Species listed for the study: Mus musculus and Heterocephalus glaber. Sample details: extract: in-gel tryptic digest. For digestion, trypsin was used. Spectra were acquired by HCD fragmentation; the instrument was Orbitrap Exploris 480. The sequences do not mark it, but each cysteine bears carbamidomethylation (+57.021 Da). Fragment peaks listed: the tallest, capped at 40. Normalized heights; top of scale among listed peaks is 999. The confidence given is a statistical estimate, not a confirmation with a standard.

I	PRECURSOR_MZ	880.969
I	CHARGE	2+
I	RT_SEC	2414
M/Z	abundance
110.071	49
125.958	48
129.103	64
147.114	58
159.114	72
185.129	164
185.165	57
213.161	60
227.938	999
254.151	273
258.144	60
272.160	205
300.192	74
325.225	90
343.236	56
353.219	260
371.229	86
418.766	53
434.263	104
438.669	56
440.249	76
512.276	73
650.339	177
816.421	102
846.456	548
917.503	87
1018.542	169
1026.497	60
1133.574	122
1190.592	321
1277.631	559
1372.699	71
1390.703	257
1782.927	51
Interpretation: LASVLSGDTAPVSEVTSK
Reliability: near certain
Bond coverage: 12 of 17 | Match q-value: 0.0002
Ions assigned: [(129.10, "y1-H2O"), (147.11, "y1"), (185.13, "b2"), (185.17, "int(VL-CO)"), (213.16, "int(VL)"), (254.15, "b3-H2O"), (258.14, "int(ASV)"), (272.16, "b3"), (300.19, "int(SVL)"), (343.24, "a4"), (353.22, "b4-H2O"), (371.23, "b4"), (434.26, "y4"), (512.28, "int(PVSEV)"), (650.34, "y6"), (846.46, "y8"), (917.50, "y9"), (1018.54, "y10"), (1133.57, "y11"), (1190.59, "y12"), (1277.63, "y13"), (1372.70, "y14-H2O"), (1390.70, "y14")]